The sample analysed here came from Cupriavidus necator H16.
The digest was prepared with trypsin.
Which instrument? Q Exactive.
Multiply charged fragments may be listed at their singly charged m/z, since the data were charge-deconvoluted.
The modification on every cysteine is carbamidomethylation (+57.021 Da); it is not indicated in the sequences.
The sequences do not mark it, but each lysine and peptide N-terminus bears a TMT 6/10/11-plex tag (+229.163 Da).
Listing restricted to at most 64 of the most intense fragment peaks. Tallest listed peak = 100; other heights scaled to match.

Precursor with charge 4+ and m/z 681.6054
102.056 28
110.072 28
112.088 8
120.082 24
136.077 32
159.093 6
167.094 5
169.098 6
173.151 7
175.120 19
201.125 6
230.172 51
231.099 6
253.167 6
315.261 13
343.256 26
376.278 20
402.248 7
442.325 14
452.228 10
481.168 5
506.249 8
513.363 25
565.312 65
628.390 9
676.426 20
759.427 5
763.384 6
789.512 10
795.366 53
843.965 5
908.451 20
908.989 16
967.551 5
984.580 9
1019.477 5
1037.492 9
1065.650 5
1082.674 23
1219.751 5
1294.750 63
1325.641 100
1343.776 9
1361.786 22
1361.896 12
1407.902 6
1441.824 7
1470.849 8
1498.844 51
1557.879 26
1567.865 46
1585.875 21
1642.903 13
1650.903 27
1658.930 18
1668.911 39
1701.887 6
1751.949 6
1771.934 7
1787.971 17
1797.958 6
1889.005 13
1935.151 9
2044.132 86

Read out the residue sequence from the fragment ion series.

The neutral mass is 2722.392 Da for the 4+ precursor at m/z 681.6054.

The y ladder begins at 19.018 (water plus a proton) and is read from the C-terminus:
y(n) 452.228: +433.210 = an unassigned stretch
y(n) 565.312: +113.084 = L/I
y(n) 795.366: +230.054 = possibly D + D
y(n) 908.451: +113.085 = L/I
y(n) 1037.492: +129.041 = E
Gap from the last y ion to MH+: 1685.91 = an unassigned stretch

b series from the N-terminal end, starting value H+ (1.007):
b1 343.256: +342.249 = L/I with the terminal +229.16
b2 442.325: +99.069 = V
b3 513.363: +71.038 = A
b4 676.426: +163.063 = Y
b5 789.512: +113.086 = L/I
b7 1082.674: +293.162 = possibly H + R
b9 1294.750: +212.076 = possibly D + P
b10 1441.824: +147.074 = F
b11 1498.844: +57.020 = G
b12 1585.875: +87.031 = S

Given the precursor mass, the b ion at 1585.875 and the y ion at 1037.492 break bonds that are 101.04 apart: T

From these steps alone: LVAYL[293.162 Da][212.076 Da]FGSTEL[230.054 Da]L[433.210 Da]. L is written for L/I.

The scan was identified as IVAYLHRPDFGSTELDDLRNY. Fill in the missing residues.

HR accounts for the 293.162 gap (calc. 293.160).
PD accounts for the 212.076 gap (calc. 212.080).
DD accounts for the 230.054 gap (calc. 230.054).
RNY accounts for the 433.210 gap (calc. 433.207).
Its calculated mass is 2722.392 Da, and the precursor gives 2722.392.

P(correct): 0.99
Peak labels: imm E 102.06; imm H 110.07; imm R-NH3 112.09; imm F 120.08; imm Y 136.08; cleaved tag 230.17; int TE 231.10; a1 315.26; b1 343.26; b2 442.33; y3 452.23; int HRPD 506.25; b3 513.36; y4 565.31; b4 676.43; b5 789.51; y6 795.37; b13^2 843.97; y7 908.45; y8-H2O 1019.48; y8 1037.49; b7-NH3 1065.65; b7 1082.67; b9 1294.75; b10 1441.82; a11 1470.85; b11 1498.84; a12 1557.88; b12-H2O 1567.87; b12 1585.88; b13-H2O 1668.91; b14-H2O 1797.96